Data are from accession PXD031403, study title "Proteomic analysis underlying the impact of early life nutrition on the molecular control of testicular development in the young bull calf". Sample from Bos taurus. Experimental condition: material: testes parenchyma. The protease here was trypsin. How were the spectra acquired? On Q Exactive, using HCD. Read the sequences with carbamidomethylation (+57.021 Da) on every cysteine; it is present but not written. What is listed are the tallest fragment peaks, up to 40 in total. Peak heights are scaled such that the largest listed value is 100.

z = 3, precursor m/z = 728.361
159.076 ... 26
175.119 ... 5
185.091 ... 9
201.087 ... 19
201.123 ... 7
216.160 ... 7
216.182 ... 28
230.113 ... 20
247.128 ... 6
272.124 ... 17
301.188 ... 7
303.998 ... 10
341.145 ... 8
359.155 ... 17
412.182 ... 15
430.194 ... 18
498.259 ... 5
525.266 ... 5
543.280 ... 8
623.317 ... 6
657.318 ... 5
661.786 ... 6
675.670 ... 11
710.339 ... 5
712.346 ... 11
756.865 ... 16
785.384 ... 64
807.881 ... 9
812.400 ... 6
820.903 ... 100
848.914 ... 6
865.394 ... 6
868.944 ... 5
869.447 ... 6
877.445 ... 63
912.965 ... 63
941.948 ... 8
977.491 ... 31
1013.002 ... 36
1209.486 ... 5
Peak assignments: 159.076 (b(2)), 201.087 (internal-AE), 230.113 (b(3)), 272.124 (internal-AAE), 301.188 (y(3)), 341.145 (b(4)-18), 359.155 (b(4)), 412.182 (b(5)-18), 430.194 (b(5)), 525.266 (b(6)-18), 543.280 (b(6)), 675.670 (y(20)^3+), 710.339 (b(9)-18), 756.865 (y(14)^2+), 785.384 (y(15)^2+), 820.903 (y(16)^2+), 869.447 (y(8)), 877.445 (y(17)^2+), 912.965 (y(18)^2+), 941.948 (b(19)^2+), 977.491 (y(19)^2+), 1013.002 (y(20)^2+)
Candidates, best first:
1. SAAEALAGGEATREPGREEPGK: 90%
Calculated mass: 2182.0614 Da
Matched intensity: 80%
Cleavages seen: 9 of 21
Source protein: Tankyrase 1 binding protein 1 (TNKS1BP1, A0A3Q1N4H7)
Residues: 103-124
Residues the ladder does not order: S1-A2, G9-E14, P15-E19, P20-K22